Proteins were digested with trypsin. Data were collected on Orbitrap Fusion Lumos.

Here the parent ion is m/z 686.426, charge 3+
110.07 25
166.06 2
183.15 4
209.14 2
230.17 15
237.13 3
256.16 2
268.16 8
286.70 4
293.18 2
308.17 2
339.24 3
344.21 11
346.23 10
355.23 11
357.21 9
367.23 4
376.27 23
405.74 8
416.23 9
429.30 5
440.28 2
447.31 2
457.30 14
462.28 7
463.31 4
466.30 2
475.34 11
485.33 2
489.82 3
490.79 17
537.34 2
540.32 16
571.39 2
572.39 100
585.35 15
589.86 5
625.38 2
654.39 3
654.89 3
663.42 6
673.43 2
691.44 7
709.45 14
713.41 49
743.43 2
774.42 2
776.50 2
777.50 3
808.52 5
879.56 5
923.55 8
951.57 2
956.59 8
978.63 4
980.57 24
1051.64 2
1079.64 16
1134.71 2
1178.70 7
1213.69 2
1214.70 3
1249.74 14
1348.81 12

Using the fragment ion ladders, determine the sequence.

A neutral mass of 2056.256 Da follows from the precursor at m/z 686.426 with charge 3+.

y ladder as read from the C-terminus, with water plus a proton (19.018) as the base:
y1 376.27: +357.25 = K(+229.16)
y2 475.34: +99.07 = V
y3 572.39: +97.05 = P
y4 709.45: +137.06 = H
y5 808.52: +99.07 = V
y6 879.56: +71.04 = A
y7 978.63: +99.07 = V
y9 1134.71: +156.08 = a mass that would fit G + V
Beyond the last y ion, up to the whole peptide (MH+): 922.55 = an unassigned stretch

The b series is read from the N-terminus and starts from a proton (1.007):
b1 344.21: +343.20 = N with the terminal +229.16
b2 457.30: +113.09 = L/I
b3 585.35: +128.05 = Q
b4 713.41: +128.06 = Q
b6 923.55: +210.14 = a mass that would fit L/I + P
b7 980.57: +57.02 = G
b8 1079.64: +99.07 = V
b9 1178.70: +99.06 = V
b10 1249.74: +71.04 = A
b11 1348.81: +99.07 = V

Reading, N- to C-terminus: (+229.16)-NLQQ[210.14 Da]GVVAVHPVK(+229.16) (unresolved stretches are given as masses). L is written for L/I.

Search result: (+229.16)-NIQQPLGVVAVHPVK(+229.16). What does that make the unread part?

210.14 = PL (calculated 210.137)
Total: 2056.256 Da calculated, 2056.256 Da from the precursor.

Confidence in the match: near certain, 99%
Marked peaks: y1 at 376.27, y2 at 475.34, y3 at 572.39, y3^2 at 286.70, y4 at 709.45, y4^2 at 355.23, y5 at 808.52, y6 at 879.56, y6^2 at 440.28, y7 at 978.63, y7^2 at 489.82, y9 at 1134.71, b1 at 344.21, b2 at 457.30, b3 at 585.35, b4 at 713.41, b6 at 923.55, b7 at 980.57, b8 at 1079.64, b9 at 1178.70, b10 at 1249.74, b11 at 1348.81, b12^2 at 743.43, y4-H2O at 691.44, a2 at 429.30, a8 at 1051.64, int VH-CO at 209.14, int VH at 237.13, int GVV at 256.16, int PLG at 268.16, int AVH at 308.17, int PLGV at 367.23, int PLGVV at 466.30, int PLGVVA at 537.34, imm(H) at 110.07, cleaved tag at 230.17